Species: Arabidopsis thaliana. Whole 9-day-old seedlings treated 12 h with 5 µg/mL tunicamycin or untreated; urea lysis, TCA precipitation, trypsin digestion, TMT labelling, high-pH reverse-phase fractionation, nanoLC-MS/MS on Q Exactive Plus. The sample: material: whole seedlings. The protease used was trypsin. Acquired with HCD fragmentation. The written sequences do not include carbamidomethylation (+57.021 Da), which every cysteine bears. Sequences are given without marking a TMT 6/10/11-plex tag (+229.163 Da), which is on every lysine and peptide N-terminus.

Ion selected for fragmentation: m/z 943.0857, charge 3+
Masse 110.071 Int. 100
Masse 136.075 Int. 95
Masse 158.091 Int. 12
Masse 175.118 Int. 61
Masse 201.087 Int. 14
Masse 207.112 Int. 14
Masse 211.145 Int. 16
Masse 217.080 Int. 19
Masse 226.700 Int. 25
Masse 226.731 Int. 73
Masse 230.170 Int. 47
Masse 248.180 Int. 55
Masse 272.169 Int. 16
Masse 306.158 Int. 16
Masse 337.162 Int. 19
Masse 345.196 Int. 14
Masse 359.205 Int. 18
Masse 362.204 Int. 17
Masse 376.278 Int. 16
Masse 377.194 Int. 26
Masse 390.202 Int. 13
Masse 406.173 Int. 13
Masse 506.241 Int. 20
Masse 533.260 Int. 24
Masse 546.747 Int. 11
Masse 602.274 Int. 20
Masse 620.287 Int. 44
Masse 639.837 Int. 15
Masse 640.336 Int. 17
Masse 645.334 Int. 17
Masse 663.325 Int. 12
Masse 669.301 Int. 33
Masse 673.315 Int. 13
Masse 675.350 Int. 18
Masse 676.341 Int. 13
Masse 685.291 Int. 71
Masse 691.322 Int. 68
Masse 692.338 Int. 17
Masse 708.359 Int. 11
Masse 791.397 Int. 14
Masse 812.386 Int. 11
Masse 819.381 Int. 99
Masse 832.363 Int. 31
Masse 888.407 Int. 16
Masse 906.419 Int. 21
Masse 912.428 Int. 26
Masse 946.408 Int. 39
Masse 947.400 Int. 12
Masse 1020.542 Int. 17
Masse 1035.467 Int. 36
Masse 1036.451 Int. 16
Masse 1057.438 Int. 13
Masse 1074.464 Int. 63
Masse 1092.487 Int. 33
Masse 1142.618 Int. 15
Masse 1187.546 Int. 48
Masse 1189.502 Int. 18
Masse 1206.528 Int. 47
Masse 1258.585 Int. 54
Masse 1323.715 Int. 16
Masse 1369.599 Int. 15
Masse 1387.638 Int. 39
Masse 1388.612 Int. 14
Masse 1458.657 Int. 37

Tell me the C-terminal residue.
Arginine, i.e. R.

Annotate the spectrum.
y1 = 175.12, y2 = 306.16, y3 = 377.19, y4 = 506.24, y5 = 669.30, y6 = 832.36, y7 = 946.41, y8 = 1074.46, y9 = 1187.55, y10 = 1258.59, y11 = 1387.64, y12 = 1458.66, b1 = 345.20, b3 = 533.26, b4 = 620.29, b5 = 691.32, b6 = 819.38, b7 = 906.42, b8 = 1035.47, b9 = 1092.49, b10 = 1206.53, b11 = 1369.60, y1-NH3 = 158.09, y8-NH3 = 1057.44, b4-H2O = 602.27, b5-H2O = 673.32, b7-H2O = 888.41, b10-NH3 = 1189.50, a5 = 663.33, a6 = 791.40, int(AE) = 201.09, int(SE) = 217.08, int(QNY) = 406.17, imm(Y) = 136.08, intact tag = 230.17, y7 isotope = 947.40

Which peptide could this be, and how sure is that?
DGMSAQSEGNYAEALQNYYEAMR
Match confidence: 99%

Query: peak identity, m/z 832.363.
m/z 832.363 is labelled y6, which refers to the last 6 residues (YYEAMR), charge 1+.

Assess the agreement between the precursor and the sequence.
Error in ppm: -2.7 (calculated m/z 943.0882).